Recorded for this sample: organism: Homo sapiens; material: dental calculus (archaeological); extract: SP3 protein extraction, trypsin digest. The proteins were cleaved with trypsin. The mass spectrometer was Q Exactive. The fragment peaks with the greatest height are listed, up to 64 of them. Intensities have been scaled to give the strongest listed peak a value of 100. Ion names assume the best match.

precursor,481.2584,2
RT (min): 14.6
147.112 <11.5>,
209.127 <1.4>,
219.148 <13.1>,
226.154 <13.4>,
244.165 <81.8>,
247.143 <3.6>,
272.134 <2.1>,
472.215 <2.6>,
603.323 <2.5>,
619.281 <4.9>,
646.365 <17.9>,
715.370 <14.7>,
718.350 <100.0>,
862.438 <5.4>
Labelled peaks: 147.11: y(1), 244.17: y(2), 715.37: y(6), 862.44: y(7), 247.14: b(2), 603.32: b(5), 718.35: b(6), 226.15: y(2)-H2O, 219.15: a(2), 272.13: internal RD, 472.22: internal AERD
First choice: VFAERDPK
Match probability: 99%
Modified residues: none | Elemental formula: C43H68N12O13 | Backbone bonds with an ion: 5 of 7 | Precursor neutral mass: 960.502 Da